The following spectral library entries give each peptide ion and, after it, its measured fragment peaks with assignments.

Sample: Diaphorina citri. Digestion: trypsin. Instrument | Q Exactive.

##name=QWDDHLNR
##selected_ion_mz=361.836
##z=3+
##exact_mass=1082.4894
M/Z | Height | label
83.061 | 16 | 
84.045 | 42 | imm. Q-NH3
84.081 | 41 | 
86.097 | 96 | imm. L/I
88.039 | 10 | imm. D
90.920 | 7 | 
101.071 | 10 | a1+
110.071 | 100 | imm. H
112.087 | 11 | imm. R-NH3
120.080 | 29 | 
129.102 | 33 | 
130.065 | 34 | 
130.086 | 10 | 
132.080 | 34 | 
136.075 | 16 | 
138.066 | 7 | 
150.037 | 9 | 
153.065 | 7 | 
158.092 | 12 | y1-NH3+
159.091 | 27 | imm. W
170.059 | 20 | 
175.118 | 46 | y1+
183.406 | 6 | 
187.086 | 16 | 
192.300 | 7 | 
211.703 | 7 | 
225.099 | 9 | int DH-CO
231.136 | 7 | 
244.735 | 7 | 
252.113 | 8 | 
253.094 | 20 | int DH
260.195 | 8 | 
263.093 | 7 | 
269.137 | 9 | 
270.123 | 39 | 
270.152 | 42 | y4++
272.135 | 18 | y2-NH3+
289.161 | 44 | y2+
298.121 | 13 | b2-NH3+
318.628 | 12 | 
318.664 | 9 | y5-H2O++
327.668 | 23 | y5++
341.302 | 7 | 
345.670 | 9 | 
350.108 | 14 | 
356.784 | 8 | 
376.180 | 10 | y6-H2O++
376.672 | 12 | y6-NH3++
385.181 | 21 | y6++
402.245 | 49 | y3+
412.163 | 9 | b3-H2O+
428.271 | 8 | 
483.182 | 7 | 
527.185 | 14 | b4-H2O+
539.307 | 15 | y4+
905.305 | 8 | 
940.151 | 8 | 
END
Reliability: confident

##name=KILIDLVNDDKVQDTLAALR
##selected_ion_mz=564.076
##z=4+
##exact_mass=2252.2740
M/Z | Height | label
156.113 | 9 | 
158.092 | 6 | y1-NH3+
175.119 | 36 | y1+
197.165 | 12 | 
199.180 | 16 | int IL-CO
200.761 | 6 | 
201.124 | 13 | 
215.138 | 7 | int TL
223.158 | 8 | 
226.119 | 21 | 
227.175 | 9 | int IL
230.078 | 11 | int ND
242.186 | 7 | b2+
244.129 | 12 | int DK
271.178 | 18 | y2-NH3+
288.203 | 31 | y2+
329.216 | 8 | 
342.204 | 26 | int LID
343.201 | 11 | 
344.975 | 9 | 
359.240 | 37 | y3+
420.808 | 11 | 
420.854 | 10 | 
430.277 | 100 | y4+
455.185 | 9 | 
455.288 | 17 | b8++
473.198 | 9 | int NDDK
543.361 | 34 | y5+
557.835 | 15 | y10++
566.363 | 11 | 
572.268 | 21 | 
583.383 | 64 | b5+
615.352 | 17 | y11++
644.408 | 20 | y6+
669.479 | 11 | 
696.463 | 71 | b6+
701.718 | 11 | 
721.370 | 12 | y13-NH3++
729.883 | 34 | y13++
759.435 | 20 | y7+
794.435 | 12 | 
795.528 | 16 | b7+
887.492 | 66 | y8+
986.563 | 38 | y9+
1077.783 | 9 | 
END
Reliability: confident

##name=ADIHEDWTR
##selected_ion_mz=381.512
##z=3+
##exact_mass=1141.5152
M/Z | Height | label
79.658 | 7 | 
81.244 | 7 | 
84.045 | 9 | imm. E-H2O
84.081 | 35 | 
86.097 | 91 | imm. L/I
98.046 | 7 | 
110.071 | 100 | imm. H
115.087 | 12 | 
120.081 | 10 | 
127.087 | 7 | 
129.102 | 39 | 
130.065 | 11 | 
136.076 | 20 | 
141.066 | 30 | 
142.208 | 8 | 
147.112 | 7 | 
155.081 | 18 | 
159.076 | 11 | a2+
159.091 | 16 | imm. W
165.920 | 6 | 
166.060 | 13 | 
173.129 | 8 | 
175.118 | 31 | y1+
187.143 | 9 | 
201.123 | 29 | 
226.119 | 9 | 
247.108 | 12 | 
251.149 | 20 | int IH
267.108 | 9 | int HE
274.856 | 8 | 
333.186 | 12 | 
366.179 | 7 | int DIH
418.264 | 12 | 
422.190 | 47 | y6++
462.246 | 18 | y3+
503.882 | 9 | 
577.273 | 20 | y4+
601.927 | 8 | 
706.312 | 42 | y5+
843.370 | 11 | y6+
END
Reliability: confident

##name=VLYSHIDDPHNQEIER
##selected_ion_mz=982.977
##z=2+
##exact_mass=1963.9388
M/Z | Height | label
136.076 | 6 | imm. Y
138.055 | 5 | 
164.119 | 4 | 
170.155 | 3 | 
175.119 | 7 | y1+
177.486 | 3 | 
178.190 | 3 | 
184.073 | 23 | 
185.165 | 7 | a2+
186.075 | 3 | 
204.086 | 8 | 
213.160 | 9 | b2+
223.156 | 3 | int HI-CO
224.523 | 3 | 
225.098 | 6 | int SH
226.084 | 6 | 
226.514 | 3 | 
251.152 | 3 | int HI
291.076 | 3 | 
304.160 | 4 | y2+
351.132 | 9 | 
369.141 | 14 | 
388.159 | 5 | int YSH
458.753 | 4 | 
462.135 | 4 | 
481.205 | 8 | int HIDD
554.315 | 7 | 
568.241 | 8 | 
572.320 | 15 | a5+
582.300 | 12 | b5-H2O+
600.315 | 16 | b5+
713.398 | 19 | b6+
731.299 | 6 | 
751.851 | 9 | y12++
788.378 | 7 | y6+
795.375 | 10 | y13++
842.753 | 5 | 
943.454 | 30 | b8+
1005.473 | 7 | y8-NH3+
1022.501 | 100 | y8+
1137.520 | 11 | y9+
1252.552 | 28 | y10+
1365.631 | 14 | y11+
1502.700 | 7 | y12+
1589.735 | 8 | y13+
1744.011 | 5 | 
END
Reliability: confident